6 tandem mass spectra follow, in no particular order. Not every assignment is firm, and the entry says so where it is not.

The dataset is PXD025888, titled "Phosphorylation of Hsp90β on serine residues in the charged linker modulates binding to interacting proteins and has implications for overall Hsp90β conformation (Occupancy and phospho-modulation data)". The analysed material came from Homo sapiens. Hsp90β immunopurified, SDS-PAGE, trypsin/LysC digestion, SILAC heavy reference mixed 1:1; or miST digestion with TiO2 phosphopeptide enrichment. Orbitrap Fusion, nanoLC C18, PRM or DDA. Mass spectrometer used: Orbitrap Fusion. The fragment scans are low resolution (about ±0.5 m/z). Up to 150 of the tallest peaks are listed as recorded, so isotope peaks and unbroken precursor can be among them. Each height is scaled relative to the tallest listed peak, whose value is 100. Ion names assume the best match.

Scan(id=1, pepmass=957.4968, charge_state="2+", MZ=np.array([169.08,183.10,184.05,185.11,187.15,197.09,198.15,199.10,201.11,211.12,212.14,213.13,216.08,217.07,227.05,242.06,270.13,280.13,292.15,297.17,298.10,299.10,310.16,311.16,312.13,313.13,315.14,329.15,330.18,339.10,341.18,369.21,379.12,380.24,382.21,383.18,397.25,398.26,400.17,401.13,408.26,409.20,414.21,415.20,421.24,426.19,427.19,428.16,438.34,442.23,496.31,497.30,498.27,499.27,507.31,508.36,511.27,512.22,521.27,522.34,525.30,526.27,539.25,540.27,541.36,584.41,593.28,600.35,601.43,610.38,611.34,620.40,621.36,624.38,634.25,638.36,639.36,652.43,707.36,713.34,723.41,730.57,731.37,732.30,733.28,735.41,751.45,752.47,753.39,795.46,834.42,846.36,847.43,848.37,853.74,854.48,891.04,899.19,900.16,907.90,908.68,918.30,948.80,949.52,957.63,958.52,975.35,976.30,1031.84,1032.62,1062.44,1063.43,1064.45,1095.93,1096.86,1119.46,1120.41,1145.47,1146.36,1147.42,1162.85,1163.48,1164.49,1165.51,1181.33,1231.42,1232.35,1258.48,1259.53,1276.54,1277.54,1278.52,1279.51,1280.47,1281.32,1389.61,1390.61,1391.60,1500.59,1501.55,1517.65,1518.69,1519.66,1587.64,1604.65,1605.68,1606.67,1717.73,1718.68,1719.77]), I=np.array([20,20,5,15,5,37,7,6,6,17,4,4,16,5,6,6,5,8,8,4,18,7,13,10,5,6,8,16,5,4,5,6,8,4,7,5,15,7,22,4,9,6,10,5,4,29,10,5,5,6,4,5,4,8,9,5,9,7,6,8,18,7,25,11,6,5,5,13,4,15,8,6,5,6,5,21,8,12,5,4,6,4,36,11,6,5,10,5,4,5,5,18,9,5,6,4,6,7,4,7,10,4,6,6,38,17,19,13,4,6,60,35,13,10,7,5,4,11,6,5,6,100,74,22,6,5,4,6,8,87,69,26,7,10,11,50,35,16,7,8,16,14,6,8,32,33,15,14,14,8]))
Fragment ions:
- 169.08: a2
- 185.11: y1
- 197.09: b2
- 292.15: b3-H2O
- 310.16: b3
- 313.13: y2
- 369.21: a4
- 379.12: b4-H2O
- 382.21: y3-H2O
- 397.25: b4
- 400.17: y3
- 401.13: y3 13C
- 497.30: a5
- 499.27: y4
- 507.31: b5-H2O
- 525.30: b5
- 526.27: b5 13C
- 600.35: y5
- 601.43: y5 13C
- 610.38: a6
- 620.40: b6-H2O
- 638.36: b6
- 639.36: b6 13C
- 713.34: y6-H2O
- 723.41: a7
- 731.37: y6
- 732.30: y6 13C
- 751.45: b7
- 752.47: b7 13C
- 834.42: b8-H2O
- 846.36: y7
- 847.43: y7 13C
- 907.90: y16²⁺
- 975.35: y8
- 976.30: y8 13C
- 1062.44: y9
- 1063.43: y9 13C
- 1145.47: y10-H2O
- 1163.48: y10
- 1164.49: y10 13C
- 1258.48: y11-H2O
- 1259.53: y11-NH3
- 1276.54: y11
- 1277.54: y11 13C
- 1389.61: y12
- 1390.61: y12 13C
- 1517.65: y13
- 1518.69: y13 13C
- 1604.65: y14
- 1605.68: y14 13C
- 1717.73: y15
- 1718.68: y15 13C
Candidate: VPLSQLLTSEDMTVSQR[Label:13C(6)15N(4)]
Confidence: almost certain
Elemental formula: C74[13C]6H138N18[15N]4O29S | Matched intensity: 57% | Observed mass: 1912.979 Da | Stretches of unproven order: none

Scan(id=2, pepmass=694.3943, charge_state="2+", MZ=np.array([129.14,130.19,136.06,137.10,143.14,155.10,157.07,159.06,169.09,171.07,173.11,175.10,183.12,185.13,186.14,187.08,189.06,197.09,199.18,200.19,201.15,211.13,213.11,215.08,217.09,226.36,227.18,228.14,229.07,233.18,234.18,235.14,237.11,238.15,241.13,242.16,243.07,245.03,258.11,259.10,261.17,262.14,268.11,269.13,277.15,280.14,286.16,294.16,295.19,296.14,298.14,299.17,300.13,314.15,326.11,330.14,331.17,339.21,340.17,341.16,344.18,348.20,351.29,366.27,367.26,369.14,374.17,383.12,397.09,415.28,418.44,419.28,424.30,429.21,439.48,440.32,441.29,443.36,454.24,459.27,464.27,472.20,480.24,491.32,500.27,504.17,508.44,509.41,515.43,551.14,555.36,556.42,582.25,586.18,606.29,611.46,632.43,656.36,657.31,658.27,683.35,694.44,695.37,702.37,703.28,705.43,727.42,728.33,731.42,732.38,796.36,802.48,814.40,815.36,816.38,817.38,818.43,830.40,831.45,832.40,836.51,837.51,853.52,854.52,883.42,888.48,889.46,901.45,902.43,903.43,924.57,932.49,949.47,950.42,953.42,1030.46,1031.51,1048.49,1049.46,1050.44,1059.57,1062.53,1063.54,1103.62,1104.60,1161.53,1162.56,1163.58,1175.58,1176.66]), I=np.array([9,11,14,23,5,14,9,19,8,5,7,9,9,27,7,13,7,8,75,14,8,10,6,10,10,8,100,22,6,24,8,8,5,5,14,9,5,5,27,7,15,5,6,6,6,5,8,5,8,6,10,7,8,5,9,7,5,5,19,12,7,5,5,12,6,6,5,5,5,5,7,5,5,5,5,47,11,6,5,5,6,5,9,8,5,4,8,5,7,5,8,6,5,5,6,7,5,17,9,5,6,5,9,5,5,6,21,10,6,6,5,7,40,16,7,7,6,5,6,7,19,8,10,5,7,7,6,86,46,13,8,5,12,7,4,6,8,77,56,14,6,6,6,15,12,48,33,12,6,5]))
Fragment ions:
- 185.13: y1
- 199.18: a2
- 227.18: b2
- 298.14: y2
- 340.17: b3
- 440.32: y4
- 441.29: y4 13C
- 555.36: y5
- 656.36: y6
- 657.31: y6 13C
- 727.42: y7
- 728.33: y7 13C
- 814.40: y8
- 815.36: y8 13C
- 883.42: y9-H2O
- 901.45: y9
- 902.43: y9 13C
- 1031.51: y10-NH3
- 1048.49: y10
- 1049.46: y10 13C
- 1161.53: y11
- 1162.56: y11 13C
Candidate: LLLFSSATDAAIR[Label:13C(6)15N(4)]
Confidence: almost certain
Elemental formula: C56[13C]6H104N12[15N]4O19 | Matched intensity: 43% | Observed mass: 1386.774 Da | Stretches of unproven order: none

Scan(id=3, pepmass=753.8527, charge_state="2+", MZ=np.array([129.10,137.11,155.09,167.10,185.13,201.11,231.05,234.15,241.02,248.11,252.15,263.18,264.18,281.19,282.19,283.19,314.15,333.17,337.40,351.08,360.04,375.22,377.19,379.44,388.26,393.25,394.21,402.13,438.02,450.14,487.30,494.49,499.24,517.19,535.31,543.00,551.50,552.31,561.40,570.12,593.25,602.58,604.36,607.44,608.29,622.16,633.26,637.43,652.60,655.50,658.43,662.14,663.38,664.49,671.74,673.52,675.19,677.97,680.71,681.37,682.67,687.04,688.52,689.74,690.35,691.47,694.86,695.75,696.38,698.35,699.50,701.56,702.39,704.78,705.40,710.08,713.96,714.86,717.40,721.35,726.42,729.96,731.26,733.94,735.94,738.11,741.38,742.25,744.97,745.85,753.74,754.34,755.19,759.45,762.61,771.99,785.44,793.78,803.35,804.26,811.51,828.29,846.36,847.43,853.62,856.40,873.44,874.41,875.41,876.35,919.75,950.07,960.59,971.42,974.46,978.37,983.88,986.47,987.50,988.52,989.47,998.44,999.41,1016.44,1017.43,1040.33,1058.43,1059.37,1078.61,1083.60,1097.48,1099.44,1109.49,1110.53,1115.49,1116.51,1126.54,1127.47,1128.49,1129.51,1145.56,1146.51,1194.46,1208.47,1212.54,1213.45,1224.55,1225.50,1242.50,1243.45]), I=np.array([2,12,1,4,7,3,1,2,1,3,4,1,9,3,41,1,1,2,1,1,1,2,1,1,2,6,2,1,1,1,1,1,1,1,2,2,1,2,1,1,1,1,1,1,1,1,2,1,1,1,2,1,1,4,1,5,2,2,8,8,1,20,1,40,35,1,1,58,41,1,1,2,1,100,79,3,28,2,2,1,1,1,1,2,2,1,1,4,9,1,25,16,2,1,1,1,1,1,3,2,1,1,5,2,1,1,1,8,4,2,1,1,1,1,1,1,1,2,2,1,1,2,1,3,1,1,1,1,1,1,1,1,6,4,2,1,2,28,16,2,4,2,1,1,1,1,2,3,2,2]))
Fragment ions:
- 167.10: y1-H2O
- 185.13: y1
- 264.18: b2
- 282.19: y2
- 375.22: b3-H2O
- 393.25: b3
- 394.21: b3 13C
- 633.26: y5
- 658.43: b7-NH3
- 704.78: precursor-H3PO4²⁺
- 744.97: precursor-H2O²⁺
- 803.35: b8
- 804.26: b8 13C
- 846.36: a9
- 874.41: b9
- 875.41: b9 13C
- 1016.44: y11-H3PO4
- 1017.43: y11-H3PO4 13C
- 1127.47: b12-H3PO4
- 1128.49: b12-H3PO4 13C
- 1145.56: y12-H3PO4
- 1146.51: y12-H3PO4 13C
Candidate: R[Label:13C(6)15N(4)]PEGPGAQAPSS[Phospho]PR[Label:13C(6)15N(4)]
Confidence: almost certain
Elemental formula: C46[13C]12H96N13[15N]8O23P | Matched intensity: 32% | Observed mass: 1505.691 Da | Stretches of unproven order: R1-P2, G4-Q8, P10-S12

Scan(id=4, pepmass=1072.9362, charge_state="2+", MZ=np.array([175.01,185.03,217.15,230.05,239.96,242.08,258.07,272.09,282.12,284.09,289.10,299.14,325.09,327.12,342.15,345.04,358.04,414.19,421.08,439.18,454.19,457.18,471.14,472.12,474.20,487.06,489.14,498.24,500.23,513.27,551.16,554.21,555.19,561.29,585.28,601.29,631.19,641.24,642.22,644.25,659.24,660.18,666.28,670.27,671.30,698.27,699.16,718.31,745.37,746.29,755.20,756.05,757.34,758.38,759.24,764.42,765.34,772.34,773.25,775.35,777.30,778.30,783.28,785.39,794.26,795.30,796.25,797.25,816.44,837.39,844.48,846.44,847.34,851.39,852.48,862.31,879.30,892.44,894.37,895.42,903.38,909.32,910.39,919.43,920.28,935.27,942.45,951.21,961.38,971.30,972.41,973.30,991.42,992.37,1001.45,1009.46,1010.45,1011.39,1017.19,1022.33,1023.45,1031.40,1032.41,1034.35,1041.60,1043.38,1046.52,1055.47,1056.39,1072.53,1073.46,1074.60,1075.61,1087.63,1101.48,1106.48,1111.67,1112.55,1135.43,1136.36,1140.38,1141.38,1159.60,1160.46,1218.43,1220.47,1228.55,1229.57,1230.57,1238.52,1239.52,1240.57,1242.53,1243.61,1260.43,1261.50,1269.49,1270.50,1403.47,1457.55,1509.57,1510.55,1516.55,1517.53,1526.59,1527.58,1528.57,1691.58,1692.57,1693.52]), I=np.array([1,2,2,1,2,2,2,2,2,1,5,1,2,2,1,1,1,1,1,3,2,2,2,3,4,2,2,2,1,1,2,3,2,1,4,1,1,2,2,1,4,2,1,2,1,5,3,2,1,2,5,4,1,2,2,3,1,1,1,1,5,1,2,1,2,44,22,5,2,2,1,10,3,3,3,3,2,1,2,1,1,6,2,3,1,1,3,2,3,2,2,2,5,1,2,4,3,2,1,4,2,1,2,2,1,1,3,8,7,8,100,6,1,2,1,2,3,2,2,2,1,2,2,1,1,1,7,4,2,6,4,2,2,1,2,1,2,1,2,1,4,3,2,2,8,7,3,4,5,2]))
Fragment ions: no assignments
Candidate: no confident match
Observed mass: 2143.858 Da

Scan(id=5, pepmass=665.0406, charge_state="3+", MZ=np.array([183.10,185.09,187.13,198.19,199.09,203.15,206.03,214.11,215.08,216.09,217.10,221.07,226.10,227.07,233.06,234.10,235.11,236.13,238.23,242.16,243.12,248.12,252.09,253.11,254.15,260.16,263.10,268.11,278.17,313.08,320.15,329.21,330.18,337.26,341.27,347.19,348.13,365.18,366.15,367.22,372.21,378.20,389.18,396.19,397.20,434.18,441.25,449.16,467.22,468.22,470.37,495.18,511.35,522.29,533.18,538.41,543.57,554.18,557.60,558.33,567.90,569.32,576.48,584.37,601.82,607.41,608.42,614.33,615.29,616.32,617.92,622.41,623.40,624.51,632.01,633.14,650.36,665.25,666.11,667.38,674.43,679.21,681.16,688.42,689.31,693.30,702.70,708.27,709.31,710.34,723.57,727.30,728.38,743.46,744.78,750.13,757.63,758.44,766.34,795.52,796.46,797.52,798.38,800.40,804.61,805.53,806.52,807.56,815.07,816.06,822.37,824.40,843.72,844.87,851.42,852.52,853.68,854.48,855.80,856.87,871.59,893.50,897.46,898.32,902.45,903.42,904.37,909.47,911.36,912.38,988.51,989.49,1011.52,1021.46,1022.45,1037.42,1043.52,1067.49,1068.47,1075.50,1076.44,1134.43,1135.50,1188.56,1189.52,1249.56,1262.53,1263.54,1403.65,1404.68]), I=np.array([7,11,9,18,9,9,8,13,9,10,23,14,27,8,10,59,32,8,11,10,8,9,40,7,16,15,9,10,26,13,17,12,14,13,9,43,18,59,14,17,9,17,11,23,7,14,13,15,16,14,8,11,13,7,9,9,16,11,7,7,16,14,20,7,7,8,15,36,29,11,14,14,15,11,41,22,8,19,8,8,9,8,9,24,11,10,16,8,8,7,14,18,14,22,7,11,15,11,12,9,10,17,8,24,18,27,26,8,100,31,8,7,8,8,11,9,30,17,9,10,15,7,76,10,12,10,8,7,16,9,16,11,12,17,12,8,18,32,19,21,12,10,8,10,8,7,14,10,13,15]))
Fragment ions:
- 183.10: b3²⁺
- 234.10: b2-H2O
- 252.09: b2
- 254.15: y2
- 337.26: a3
- 347.19: b3-H2O
- 365.18: b3
- 366.15: b3 13C
- 367.22: y3
- 495.18: y4 or y8²⁺
- 538.41: y9²⁺
- 608.42: y5
- 693.30: b12²⁺ or y12-H2O²⁺
- 702.70: y12²⁺
- 723.57: y6
- 750.13: b13²⁺
- 766.34: y13²⁺
- 815.07: y14²⁺
- 851.42: y7
- 871.59: y15²⁺
- 988.51: y8
- 989.49: y8 13C
- 1075.50: y9
- 1076.44: y9 13C
- 1188.56: y10
- 1189.52: y10 13C
- 1403.65: y12
Candidate: DK[Label:13C(6)15N(2)]LPQSQLSHQDLQLVK[Label:13C(6)15N(2)]
Confidence: almost certain
Elemental formula: C74[13C]12H145N21[15N]4O28 | Matched intensity: 25% | Observed mass: 1992.100 Da | Stretches of unproven order: D1-K2, S6-Q7, V16-K17

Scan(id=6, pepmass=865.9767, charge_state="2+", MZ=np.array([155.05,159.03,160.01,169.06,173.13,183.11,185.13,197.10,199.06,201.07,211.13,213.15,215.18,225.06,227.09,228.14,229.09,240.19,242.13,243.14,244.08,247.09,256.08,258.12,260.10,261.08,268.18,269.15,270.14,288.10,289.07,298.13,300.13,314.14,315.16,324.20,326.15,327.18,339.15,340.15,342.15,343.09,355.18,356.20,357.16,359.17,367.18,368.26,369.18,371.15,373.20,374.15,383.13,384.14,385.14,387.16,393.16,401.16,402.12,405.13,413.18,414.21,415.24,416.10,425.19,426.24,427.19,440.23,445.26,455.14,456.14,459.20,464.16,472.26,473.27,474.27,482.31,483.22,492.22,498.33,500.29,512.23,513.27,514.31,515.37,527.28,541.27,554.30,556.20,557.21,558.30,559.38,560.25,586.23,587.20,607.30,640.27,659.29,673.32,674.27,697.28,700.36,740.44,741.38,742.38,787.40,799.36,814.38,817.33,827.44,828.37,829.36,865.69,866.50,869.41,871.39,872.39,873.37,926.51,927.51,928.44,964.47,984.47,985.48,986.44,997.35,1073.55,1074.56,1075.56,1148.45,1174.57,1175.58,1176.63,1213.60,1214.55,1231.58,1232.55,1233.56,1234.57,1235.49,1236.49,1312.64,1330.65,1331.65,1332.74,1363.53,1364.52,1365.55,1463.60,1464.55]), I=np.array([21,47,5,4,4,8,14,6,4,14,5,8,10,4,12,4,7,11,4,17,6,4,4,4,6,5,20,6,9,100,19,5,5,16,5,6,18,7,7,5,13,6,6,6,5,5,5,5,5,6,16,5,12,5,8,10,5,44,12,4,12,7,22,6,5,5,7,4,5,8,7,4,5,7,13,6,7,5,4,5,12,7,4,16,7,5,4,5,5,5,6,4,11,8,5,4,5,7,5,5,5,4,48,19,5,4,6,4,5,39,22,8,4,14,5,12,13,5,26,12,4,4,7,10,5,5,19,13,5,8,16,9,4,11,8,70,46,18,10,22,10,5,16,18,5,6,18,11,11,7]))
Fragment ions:
- 155.05: y1
- 159.03: b2
- 260.10: a3
- 268.18: y2
- 270.14: b3-H2O
- 288.10: b3
- 373.20: a4
- 383.13: b4-H2O
- 401.16: b4
- 402.12: b4 13C
- 415.24: y3
- 416.10: y3 13C
- 472.26: a5
- 482.31: b5-H2O
- 500.29: b5
- 514.31: y4
- 515.37: y4 13C
- 640.27: b7-H2O
- 740.44: y6
- 741.38: y6 13C
- 787.40: b8-H2O
- 827.44: y7
- 828.37: y7 13C
- 926.51: y8
- 927.51: y8 13C
- 1073.55: y9
- 1074.56: y9 13C
- 1174.57: y10
- 1175.58: y10 13C
- 1213.60: y11-H2O
- 1214.55: y11-H2O 13C
- 1231.58: y11
- 1232.55: y11 13C
- 1330.65: y12
- 1463.60: b14
- 1464.55: b14 13C
Candidate: SAELVGTFVSPEVFLK[Label:13C(6)15N(2)]
Confidence: almost certain
Elemental formula: C75[13C]6H127N15[15N]2O24 | Matched intensity: 48% | Observed mass: 1729.939 Da | Stretches of unproven order: S1-A2, P11-E12